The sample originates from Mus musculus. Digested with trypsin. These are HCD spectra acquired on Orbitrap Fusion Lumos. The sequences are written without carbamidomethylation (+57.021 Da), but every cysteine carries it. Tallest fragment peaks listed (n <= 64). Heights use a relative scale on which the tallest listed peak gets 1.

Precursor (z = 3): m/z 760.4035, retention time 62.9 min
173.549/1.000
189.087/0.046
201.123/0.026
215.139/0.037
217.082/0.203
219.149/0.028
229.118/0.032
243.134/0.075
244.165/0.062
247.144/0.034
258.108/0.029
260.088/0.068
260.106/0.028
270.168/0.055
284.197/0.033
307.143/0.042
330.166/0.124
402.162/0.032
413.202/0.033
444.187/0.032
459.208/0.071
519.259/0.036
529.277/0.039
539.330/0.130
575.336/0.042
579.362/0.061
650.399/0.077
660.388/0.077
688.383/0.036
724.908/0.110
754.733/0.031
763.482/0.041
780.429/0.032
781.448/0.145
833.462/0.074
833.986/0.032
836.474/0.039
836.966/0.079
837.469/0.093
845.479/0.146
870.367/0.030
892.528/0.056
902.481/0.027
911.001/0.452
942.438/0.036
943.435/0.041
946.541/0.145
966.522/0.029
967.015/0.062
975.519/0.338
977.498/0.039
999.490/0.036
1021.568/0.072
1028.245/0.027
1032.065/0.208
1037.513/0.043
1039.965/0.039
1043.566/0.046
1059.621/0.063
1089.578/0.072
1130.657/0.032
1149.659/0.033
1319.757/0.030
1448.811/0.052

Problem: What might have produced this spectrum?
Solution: TDLEMQIEGLKEELAYLRK (99%)

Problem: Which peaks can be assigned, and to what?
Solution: 189.087 a2, 201.123 internal DL-CO, 215.139 internal LE-CO, 217.082 b2, 229.118 internal DL, 243.134 internal LE, 260.106 internal MQ, 330.166 b3, 459.208 b4, 575.336 y9^2, 579.362 y4, 650.399 y5, 660.388 y11^2, 688.383 y17^3, 724.908 y12^2, 754.733 precursor-NH3^3, 763.482 y6, 781.448 y13^2, 836.474 y14-H2O^2, 836.966 y14-NH3^2, 837.469 y14-NH3^2 iso1, 845.479 y14^2, 892.528 y7, 902.481 y15-NH3^2, 911.001 y15^2, 966.522 y16-H2O^2, 967.015 y16-NH3^2, 975.519 y16^2, 1021.568 y8, 1032.065 y17^2, 1089.578 y18^2, 1149.659 y9, 1319.757 y11, 1448.811 y12